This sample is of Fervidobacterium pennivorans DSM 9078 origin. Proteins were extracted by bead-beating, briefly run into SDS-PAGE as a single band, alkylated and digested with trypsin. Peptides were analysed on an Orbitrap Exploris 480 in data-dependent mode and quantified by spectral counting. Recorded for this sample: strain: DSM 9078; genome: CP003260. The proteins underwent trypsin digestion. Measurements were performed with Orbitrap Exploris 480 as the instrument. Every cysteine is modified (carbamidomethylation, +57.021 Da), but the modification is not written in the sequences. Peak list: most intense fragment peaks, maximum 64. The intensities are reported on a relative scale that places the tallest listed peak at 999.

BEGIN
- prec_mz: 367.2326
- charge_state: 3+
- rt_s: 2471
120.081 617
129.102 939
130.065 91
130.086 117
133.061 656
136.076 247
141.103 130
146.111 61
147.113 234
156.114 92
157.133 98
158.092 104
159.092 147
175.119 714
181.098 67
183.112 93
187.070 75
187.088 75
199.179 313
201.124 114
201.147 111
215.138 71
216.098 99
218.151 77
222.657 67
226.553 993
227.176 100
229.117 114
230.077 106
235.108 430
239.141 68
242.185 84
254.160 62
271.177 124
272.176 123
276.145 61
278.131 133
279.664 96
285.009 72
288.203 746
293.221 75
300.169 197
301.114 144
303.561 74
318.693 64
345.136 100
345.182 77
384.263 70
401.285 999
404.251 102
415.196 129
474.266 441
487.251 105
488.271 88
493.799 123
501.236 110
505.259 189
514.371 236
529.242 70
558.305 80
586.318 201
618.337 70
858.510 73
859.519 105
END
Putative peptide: LKTNELLLR (secure)
Chemical formula: C49H90N14O14; Calculated monoisotopic mass: 1098.6761 Da; Precursor error: -0.1 ppm; Matched intensity: 28%; Protein's organism: Fervidobacterium pennivorans; Cleavage: one end was not made by the enzyme; Residues whose order the peaks leave open: T3-E5
Annotation: 158.09 y1-NH3 | 175.12 y1 | 201.15 y3++ | 242.19 b2 | 271.18 y2-NH3 | 288.20 y2 | 384.26 y3-NH3 | 401.29 y3 | 493.80 y8++ | 514.37 y4 | 586.32 b5 | 858.51 y7